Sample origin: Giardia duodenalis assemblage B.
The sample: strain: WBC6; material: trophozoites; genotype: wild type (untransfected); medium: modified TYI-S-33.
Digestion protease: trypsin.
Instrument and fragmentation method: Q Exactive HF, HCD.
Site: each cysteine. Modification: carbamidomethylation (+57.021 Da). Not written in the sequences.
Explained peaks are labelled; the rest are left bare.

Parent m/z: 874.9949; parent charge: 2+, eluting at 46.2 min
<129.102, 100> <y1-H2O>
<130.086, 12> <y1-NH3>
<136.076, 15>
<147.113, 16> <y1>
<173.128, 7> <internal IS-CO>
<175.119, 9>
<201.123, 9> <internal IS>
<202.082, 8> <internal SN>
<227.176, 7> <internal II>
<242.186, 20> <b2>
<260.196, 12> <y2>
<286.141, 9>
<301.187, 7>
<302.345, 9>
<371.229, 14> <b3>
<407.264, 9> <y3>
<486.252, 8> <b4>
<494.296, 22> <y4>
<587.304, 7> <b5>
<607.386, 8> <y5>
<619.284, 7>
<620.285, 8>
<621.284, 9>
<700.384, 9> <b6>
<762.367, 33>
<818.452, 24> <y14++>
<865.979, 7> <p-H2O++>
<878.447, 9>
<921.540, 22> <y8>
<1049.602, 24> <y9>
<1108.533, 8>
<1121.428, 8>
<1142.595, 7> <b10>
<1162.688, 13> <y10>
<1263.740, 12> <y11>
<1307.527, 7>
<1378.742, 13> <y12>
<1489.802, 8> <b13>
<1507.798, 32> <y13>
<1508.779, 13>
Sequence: IKEDTIQSNIISFIK, almost certain, 99%
Modifications: none
Monoisotopic mass: 1747.9720 Da
Precursor error: +1.9 ppm
Explained intensity: 74%
Cleavages seen: 12 of 14
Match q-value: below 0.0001
Neutral mass: 1747.975 Da
Order not shown by the fragments: S8-I10